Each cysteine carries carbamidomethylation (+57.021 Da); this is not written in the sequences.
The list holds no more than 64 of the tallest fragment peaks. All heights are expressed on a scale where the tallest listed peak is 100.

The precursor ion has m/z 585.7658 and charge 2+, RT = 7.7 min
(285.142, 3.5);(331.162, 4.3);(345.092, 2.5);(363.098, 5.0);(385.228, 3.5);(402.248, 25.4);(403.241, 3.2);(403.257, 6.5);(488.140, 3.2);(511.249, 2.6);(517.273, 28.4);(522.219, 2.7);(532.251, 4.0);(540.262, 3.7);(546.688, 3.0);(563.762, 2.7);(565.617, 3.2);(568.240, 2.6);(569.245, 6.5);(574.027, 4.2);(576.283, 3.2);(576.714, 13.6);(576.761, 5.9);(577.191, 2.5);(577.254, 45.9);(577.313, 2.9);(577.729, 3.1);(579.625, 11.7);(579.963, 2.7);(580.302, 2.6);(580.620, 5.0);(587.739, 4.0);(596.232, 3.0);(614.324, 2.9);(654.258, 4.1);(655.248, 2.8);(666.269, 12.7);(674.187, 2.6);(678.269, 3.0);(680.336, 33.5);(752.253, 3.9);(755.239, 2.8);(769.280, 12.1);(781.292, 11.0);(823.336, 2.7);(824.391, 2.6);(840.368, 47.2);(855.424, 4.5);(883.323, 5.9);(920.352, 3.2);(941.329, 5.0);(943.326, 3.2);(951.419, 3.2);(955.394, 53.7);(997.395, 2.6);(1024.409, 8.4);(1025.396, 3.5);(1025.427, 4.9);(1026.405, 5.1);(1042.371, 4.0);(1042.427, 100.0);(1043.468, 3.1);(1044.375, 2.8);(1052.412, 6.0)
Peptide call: KSDCYDNIR
Assignment confidence: 99%
Runners-up: -
PTMs: only the fixed ones
Formula: C47H75N15O18S
Monoisotopic mass: 1169.5135 Da
Precursor mass error: +3.0 ppm
Matched intensity: 66%
Bond coverage: 7 of 8
Neutral mass: 1169.517 Da
Order not shown by the fragments: I8-R9
What each peak is:
402.248  y3
517.273  y4
680.336  y5
840.368  y6
955.394  y7
1042.427  y8
331.162  b3
654.258  b5
769.280  b6
883.323  b7
823.336  y6-NH3
1024.409  y8-H2O
1025.396  y8-NH3
752.253  b6-NH3
576.761  precursor-H2O²⁺
577.254  precursor-NH3²⁺
363.098  internal-SDC

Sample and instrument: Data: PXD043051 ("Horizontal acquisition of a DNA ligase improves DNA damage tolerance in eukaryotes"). Sample species: Adineta vaga. Sample conditions: material: whole animal soluble protein extract. Digestion was done with trypsin. The instrument in this experiment was timsTOF Pro.